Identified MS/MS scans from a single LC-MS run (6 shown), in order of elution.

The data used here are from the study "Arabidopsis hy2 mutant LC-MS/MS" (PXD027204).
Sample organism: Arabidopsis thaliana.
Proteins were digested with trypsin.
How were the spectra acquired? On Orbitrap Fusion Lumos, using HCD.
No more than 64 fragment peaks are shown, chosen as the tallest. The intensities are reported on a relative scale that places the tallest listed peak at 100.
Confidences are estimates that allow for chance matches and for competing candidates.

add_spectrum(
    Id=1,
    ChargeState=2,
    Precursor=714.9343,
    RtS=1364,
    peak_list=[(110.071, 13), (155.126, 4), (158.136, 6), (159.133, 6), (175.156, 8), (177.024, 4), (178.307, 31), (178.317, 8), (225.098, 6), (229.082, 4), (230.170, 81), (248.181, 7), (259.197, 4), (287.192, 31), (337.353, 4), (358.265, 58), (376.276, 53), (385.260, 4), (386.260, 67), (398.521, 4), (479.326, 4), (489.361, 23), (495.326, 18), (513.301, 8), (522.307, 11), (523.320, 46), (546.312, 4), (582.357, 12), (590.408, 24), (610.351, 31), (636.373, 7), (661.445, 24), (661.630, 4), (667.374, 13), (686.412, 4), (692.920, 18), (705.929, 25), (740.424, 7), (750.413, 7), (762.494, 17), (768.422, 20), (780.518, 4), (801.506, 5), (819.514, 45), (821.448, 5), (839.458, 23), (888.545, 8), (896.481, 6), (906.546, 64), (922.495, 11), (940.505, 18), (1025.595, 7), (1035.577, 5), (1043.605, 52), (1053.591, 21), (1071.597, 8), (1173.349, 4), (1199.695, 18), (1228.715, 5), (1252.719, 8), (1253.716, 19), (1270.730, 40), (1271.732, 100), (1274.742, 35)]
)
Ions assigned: 376.276 -> y1, 489.361 -> y2, 590.408 -> y3, 661.445 -> y4, 762.494 -> y5, 819.514 -> y6, 906.546 -> y7, 1043.605 -> y8, 522.307 -> y8^2+, 287.192 -> b1, 386.260 -> b2, 523.320 -> b3, 610.351 -> b4, 667.374 -> b5, 768.422 -> b6, 839.458 -> b7, 940.505 -> b8, 1053.591 -> b9, 801.506 -> y6-H2O, 888.545 -> y7-H2O, 1025.595 -> y8-H2O, 513.301 -> y8-H2O^2+, 750.413 -> b6-H2O, 821.448 -> b7-H2O, 922.495 -> b8-H2O, 1035.577 -> b9-H2O, 259.197 -> a1, 358.265 -> a2, 495.326 -> a3, 582.357 -> a4, 740.424 -> a6, 705.929 -> precursor-H2O^2+, 225.098 -> internal HS, 110.071 -> Imm-H, 230.170 -> intact tag
Sequence: [TMT6plex]-GVHSGTATLK[TMT6plex]
Probability: 0.99
Explained intensity: 70%; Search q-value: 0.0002; Order taken from the database: none

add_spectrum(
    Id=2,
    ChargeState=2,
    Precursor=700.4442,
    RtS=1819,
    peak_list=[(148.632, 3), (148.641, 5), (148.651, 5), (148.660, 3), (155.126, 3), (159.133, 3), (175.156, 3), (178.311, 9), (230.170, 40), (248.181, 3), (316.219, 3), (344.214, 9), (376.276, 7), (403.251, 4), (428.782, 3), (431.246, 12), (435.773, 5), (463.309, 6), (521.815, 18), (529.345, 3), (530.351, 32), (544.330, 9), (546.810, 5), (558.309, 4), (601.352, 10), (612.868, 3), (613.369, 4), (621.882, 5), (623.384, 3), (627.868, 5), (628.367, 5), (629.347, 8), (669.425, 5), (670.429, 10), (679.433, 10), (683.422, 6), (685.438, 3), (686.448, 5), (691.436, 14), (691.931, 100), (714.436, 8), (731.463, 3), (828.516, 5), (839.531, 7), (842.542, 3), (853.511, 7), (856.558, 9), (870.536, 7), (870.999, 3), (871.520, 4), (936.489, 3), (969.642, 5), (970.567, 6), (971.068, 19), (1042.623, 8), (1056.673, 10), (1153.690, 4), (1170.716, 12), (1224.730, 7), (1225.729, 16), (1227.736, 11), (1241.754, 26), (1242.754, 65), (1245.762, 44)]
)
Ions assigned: 376.276 -> y1, 530.351 -> y3, 686.448 -> y4, 856.558 -> y6, 428.782 -> y6^2+, 969.642 -> y7, 1056.673 -> y8, 344.214 -> b1, 431.246 -> b2, 544.330 -> b3, 601.352 -> b4, 714.436 -> b5, 870.536 -> b6, 435.773 -> b6^2+, 669.425 -> y4-NH3, 839.531 -> y6-NH3, 853.511 -> b6-NH3, 316.219 -> a1, 403.251 -> a2, 842.542 -> a6, 691.436 -> precursor-H2O^2+, 691.931 -> precursor-NH3^2+, 230.170 -> intact tag
Sequence: [TMT6plex]-NSIGIRPGK[TMT6plex]
Probability: 0.99
Explained intensity: 46%; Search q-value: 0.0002; Order taken from the database: P7-G8

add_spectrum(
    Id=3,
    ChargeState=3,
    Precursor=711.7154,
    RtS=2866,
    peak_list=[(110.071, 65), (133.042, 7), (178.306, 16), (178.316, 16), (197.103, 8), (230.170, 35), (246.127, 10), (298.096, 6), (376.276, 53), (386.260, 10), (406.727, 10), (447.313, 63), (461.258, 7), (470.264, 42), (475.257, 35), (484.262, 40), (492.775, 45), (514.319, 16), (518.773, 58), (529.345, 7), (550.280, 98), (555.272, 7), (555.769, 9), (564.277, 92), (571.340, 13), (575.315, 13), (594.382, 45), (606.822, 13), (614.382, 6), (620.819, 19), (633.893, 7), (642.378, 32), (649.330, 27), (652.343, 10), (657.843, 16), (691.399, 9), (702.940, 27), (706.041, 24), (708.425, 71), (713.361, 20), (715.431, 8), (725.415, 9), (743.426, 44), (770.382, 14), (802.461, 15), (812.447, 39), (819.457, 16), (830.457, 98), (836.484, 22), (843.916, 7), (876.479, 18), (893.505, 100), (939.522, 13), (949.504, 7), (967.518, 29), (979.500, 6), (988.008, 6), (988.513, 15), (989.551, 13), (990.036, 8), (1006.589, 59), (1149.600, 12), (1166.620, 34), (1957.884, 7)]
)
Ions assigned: 376.276 -> y1, 447.313 -> y2, 594.382 -> y3, 708.425 -> y4, 836.484 -> y5, 893.505 -> y6, 1006.589 -> y7, 1166.620 -> y8, 652.343 -> y9^2+, 386.260 -> b2, 514.319 -> b3, 571.340 -> b4, 642.378 -> b5, 743.426 -> b6, 830.457 -> b7, 967.518 -> b8, 484.262 -> b8^2+, 564.277 -> b9^2+, 620.819 -> b10^2+, 649.330 -> b11^2+, 713.361 -> b12^2+, 770.382 -> b13^2+, 843.916 -> b14^2+, 691.399 -> y4-NH3, 819.457 -> y5-NH3, 876.479 -> y6-NH3, 1149.600 -> y8-NH3, 725.415 -> b6-H2O, 812.447 -> b7-H2O, 949.504 -> b8-H2O, 475.257 -> b8-H2O^2+, 555.272 -> b9-H2O^2+, 555.769 -> b9-NH3^2+, 614.382 -> a5, 715.431 -> a6, 802.461 -> a7, 939.522 -> a8, 706.041 -> precursor-NH3^3+, 298.096 -> internal HC[Carbamidomethyl], 110.071 -> Imm-H, 133.042 -> Imm-C(cam), 230.170 -> intact tag
Sequence: [TMT6plex]-GVQGATSHC[Carbamidomethyl]LGQNFAK[TMT6plex]
Probability: 0.99
Explained intensity: 74%; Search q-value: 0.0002; Order taken from the database: G1-V2

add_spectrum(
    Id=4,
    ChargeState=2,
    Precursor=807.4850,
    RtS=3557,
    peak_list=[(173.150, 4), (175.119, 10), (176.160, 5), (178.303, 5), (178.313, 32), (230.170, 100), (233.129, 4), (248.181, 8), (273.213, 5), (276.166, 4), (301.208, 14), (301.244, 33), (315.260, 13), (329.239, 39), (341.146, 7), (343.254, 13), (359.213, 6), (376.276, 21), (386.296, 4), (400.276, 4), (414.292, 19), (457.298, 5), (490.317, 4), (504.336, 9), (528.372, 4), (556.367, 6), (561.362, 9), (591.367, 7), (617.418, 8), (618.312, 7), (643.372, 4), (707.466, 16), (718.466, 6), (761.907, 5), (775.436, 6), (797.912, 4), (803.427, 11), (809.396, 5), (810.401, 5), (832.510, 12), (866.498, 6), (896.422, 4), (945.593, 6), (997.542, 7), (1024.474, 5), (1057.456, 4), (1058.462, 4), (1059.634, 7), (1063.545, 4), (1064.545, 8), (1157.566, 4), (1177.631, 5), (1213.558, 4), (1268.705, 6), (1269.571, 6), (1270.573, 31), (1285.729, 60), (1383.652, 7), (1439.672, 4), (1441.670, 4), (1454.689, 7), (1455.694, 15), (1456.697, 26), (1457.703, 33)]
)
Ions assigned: 376.276 -> y1, 504.336 -> y2, 617.418 -> y3, 718.466 -> y4, 832.510 -> y5, 945.593 -> y6, 1059.634 -> y7, 1285.729 -> y9, 643.372 -> y9^2+, 329.239 -> b1, 1268.705 -> y9-NH3, 301.244 -> a1, 341.146 -> internal PEN, 230.170 -> intact tag
Sequence: [TMT6plex]-VPENINTLQK[TMT6plex]
Probability: 0.99
Explained intensity: 43%; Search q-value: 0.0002; Order taken from the database: P2-E3

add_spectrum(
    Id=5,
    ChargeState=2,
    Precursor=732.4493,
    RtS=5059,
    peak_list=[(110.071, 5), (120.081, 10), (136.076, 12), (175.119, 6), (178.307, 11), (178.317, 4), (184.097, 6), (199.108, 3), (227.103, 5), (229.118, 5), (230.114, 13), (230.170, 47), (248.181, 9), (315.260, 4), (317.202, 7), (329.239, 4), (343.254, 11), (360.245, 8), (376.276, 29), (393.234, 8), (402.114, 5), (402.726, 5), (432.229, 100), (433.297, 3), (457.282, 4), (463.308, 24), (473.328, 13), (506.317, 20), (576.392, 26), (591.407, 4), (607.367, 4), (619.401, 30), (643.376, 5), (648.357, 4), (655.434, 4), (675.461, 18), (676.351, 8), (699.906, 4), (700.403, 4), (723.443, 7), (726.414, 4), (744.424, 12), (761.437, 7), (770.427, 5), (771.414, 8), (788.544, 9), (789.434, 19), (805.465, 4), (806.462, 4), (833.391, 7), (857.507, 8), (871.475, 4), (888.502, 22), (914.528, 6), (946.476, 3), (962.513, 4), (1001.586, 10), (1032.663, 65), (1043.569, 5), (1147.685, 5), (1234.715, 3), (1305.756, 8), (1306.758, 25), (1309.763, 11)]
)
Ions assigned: 376.276 -> y1, 463.308 -> y2, 576.392 -> y3, 675.461 -> y4, 788.544 -> y5, 1032.663 -> y7, 1147.685 -> y8, 317.202 -> b1, 432.229 -> b2, 676.351 -> b4, 789.434 -> b5, 888.502 -> b6, 1001.586 -> b7, 648.357 -> a4, 761.437 -> a5, 723.443 -> precursor-H2O^2+, 457.282 -> internal PFLV, 120.081 -> Imm-F, 230.170 -> intact tag
Sequence: [TMT6plex]-SDPFLVISK[TMT6plex]
Probability: 0.99
Explained intensity: 56%; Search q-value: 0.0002; Order taken from the database: P3-F4

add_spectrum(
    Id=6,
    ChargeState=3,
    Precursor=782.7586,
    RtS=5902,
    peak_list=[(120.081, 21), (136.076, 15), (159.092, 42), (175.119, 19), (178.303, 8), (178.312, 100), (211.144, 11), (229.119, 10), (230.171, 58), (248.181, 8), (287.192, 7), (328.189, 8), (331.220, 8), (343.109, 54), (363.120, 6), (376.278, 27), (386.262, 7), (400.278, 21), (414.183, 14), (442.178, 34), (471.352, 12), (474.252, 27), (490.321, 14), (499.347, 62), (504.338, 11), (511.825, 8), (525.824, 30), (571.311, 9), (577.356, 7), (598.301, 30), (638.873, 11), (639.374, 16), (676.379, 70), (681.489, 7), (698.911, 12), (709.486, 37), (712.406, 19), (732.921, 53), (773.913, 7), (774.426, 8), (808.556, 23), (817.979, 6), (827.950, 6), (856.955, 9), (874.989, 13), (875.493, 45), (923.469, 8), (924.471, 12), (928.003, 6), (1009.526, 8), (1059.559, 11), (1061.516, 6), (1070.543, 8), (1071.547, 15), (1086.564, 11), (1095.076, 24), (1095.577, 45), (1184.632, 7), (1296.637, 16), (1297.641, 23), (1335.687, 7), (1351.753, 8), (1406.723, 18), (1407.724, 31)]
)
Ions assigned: 175.119 -> y1, 598.301 -> y4, 923.469 -> y7, 1070.543 -> y8, 1296.637 -> y10, 331.220 -> b1, 525.824 -> b6^2+, 638.873 -> b8^2+, 712.406 -> b9^2+, 874.989 -> b12^2+, 120.081 -> Imm-F, 136.076 -> Imm-Y, 230.171 -> intact tag, 639.374 -> b8^2+ 13C, 1297.641 -> y10 13C
Sequence: [TMT6plex]-TYAGAK[TMT6plex]PEFPLDFFER
Probability: 0.90
Explained intensity: 23%; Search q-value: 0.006; Order taken from the database: Y2-K6, P7-E8, P10-D12, F13-E15